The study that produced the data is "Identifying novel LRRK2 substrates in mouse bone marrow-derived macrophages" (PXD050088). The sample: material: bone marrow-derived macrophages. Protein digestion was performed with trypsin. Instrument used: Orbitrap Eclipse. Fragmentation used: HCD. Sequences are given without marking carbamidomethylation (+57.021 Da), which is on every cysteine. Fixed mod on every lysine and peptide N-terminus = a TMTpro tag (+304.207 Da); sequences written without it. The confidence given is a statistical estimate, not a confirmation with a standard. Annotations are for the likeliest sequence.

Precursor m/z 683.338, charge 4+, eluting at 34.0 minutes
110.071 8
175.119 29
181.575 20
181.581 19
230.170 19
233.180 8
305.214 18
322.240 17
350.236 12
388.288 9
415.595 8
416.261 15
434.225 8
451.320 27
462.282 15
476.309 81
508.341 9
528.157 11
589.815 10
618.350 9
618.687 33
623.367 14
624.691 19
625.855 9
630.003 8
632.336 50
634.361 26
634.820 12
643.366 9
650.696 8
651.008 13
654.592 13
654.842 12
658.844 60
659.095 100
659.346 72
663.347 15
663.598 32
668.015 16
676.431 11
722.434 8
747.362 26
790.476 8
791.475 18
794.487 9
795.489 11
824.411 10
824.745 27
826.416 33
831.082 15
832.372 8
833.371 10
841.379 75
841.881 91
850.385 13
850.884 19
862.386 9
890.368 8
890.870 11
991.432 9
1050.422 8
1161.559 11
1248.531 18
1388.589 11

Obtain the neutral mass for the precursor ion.
The value is 2729.323 Da, the product of (m/z − 1.00728) and 4.

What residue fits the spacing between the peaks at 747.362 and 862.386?
The gap equals 115.024 and corresponds to aspartate (D), which has a residue mass of 115.027.

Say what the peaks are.
110.071 -> imm(H); 175.119 -> y(1); 305.214 -> whole tag; 415.595 -> b(5)^3+; 416.261 -> y(3); 476.309 -> b(3)^2+; 632.336 -> y(5); 658.844 -> prec-98^4+; 659.095 -> prec-98^4+ 13C; 659.346 -> prec-98^4+ 13C2; 747.362 -> y(6); 841.379 -> y(15)-98^2+; 841.881 -> y(15)-98^2+ 13C; 862.386 -> y(7); 890.368 -> y(15)^2+; 890.870 -> y(15)^2+ 13C; 991.432 -> y(8); 1248.531 -> y(11); 1388.589 -> y(13)-98

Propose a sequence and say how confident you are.
KVDHRAS(+79.97)GAEEDDSELQR - 99%

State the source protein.
Nuclear cap-binding protein subunit 3 (Ncbp3, Q8BZR9), residues 557 to 574.

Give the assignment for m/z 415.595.
The annotation at m/z 415.595 is b(5)^3+, which stands for the first 5 residues (KVDHR), charge 3+.

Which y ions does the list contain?
y1, y3, y5, y6, y7, y8, y11 and y15.